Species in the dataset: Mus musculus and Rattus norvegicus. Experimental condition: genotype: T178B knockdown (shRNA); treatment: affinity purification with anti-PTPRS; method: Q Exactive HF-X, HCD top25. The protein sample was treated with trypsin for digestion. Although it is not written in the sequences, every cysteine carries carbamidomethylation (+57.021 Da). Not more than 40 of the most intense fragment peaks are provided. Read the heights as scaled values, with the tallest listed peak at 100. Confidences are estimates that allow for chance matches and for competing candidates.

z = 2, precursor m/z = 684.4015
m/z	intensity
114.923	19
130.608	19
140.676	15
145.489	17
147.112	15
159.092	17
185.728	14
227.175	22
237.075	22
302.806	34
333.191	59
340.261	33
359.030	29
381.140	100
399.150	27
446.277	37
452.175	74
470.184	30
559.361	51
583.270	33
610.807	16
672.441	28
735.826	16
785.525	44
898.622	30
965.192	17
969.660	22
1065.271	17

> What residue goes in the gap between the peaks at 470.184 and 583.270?
The match is leucine or isoleucine (L/I): gap 113.086, residue mass 113.084.

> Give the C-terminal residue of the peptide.
K, lysine.

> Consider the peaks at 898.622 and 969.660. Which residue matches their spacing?
For a gap of 71.038, the match is alanine (A), with residue mass 71.037.

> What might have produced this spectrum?
(pyro)-QDATALLILLWK
Confidence: 99%
Other contenders: nothing close

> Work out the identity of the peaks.
147.112 y1; 159.092 Imm-W; 227.175 int LL; 333.191 y2; 340.261 int LLI; 381.140 b4-H2O; 399.150 b4; 446.277 y3; 452.175 b5-H2O; 470.184 b5; 559.361 y4; 583.270 b6; 672.441 y5; 785.525 y6; 898.622 y7; 969.660 y8

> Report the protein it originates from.
Delta and Notch-like epidermal growth factor-related receptor (Dner, A0A1W2Q656, Rattus norvegicus), residues 239 to 250.

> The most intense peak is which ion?
At m/z 381.140 the ion is b4-H2O, which denotes the first 4 residues (QDAT), charge 1+ after loss of water.

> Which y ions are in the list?
y1, y2, y3, y4, y5, y6, y7 and y8.

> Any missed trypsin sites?
No.